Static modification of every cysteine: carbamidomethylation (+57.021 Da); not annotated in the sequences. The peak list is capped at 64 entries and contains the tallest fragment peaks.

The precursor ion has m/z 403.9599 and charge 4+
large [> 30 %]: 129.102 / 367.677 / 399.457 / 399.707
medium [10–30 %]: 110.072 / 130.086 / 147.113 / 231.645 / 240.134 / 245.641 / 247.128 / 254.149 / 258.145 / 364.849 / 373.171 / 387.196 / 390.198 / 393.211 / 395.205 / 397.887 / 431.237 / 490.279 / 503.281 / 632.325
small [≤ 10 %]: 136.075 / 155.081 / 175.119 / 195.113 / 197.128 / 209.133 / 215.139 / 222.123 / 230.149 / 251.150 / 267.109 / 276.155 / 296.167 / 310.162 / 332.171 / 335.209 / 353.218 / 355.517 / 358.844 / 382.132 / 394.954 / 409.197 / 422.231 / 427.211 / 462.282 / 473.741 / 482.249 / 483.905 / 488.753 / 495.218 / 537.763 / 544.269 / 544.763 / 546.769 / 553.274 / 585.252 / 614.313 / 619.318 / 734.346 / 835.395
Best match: EKIHEDTKEINEK
Confidence: very strong, 99%
Not ruled out: none
PTMs: none; Elemental formula: C68H113N19O26; Precursor error: +0.0 ppm; Share of listed intensity explained: 73%; Protein match: Structural maintenance of chromosomes protein 4 (SMC4, Q9NTJ3); Organism: Homo sapiens
Peak labels:
y1: 147.113
y2: 276.155
y3: 390.198
y4: 503.281
y5: 632.325
y7²⁺: 431.237
y8²⁺: 488.753
y9²⁺: 553.274
b2: 258.145
b7²⁺: 427.211
y1-H2O: 129.102
y1-NH3: 130.086
y3-NH3: 373.171
y5-H2O: 614.313
y7-H2O²⁺: 422.231
y9-H2O²⁺: 544.269
y9-NH3²⁺: 544.763
b2-H2O: 240.134
b3-H2O: 353.218
b4-H2O: 490.279
b4-H2O²⁺: 245.641
b5-H2O: 619.318
b5-H2O²⁺: 310.162
b6-H2O: 734.346
b6-H2O²⁺: 367.677
b7-H2O: 835.395
b8-H2O²⁺: 482.249
b9-H2O²⁺: 546.769
a2: 230.149
precursor-H2O⁴⁺: 399.457
precursor-NH3⁴⁺: 399.707
internal-IH: 251.150
internal-HE: 267.109
internal-IHED: 495.218
imm(H): 110.072

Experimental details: The sample analysed here came from Homo sapiens. Protein cleavage by trypsin. Dissociation method: HCD.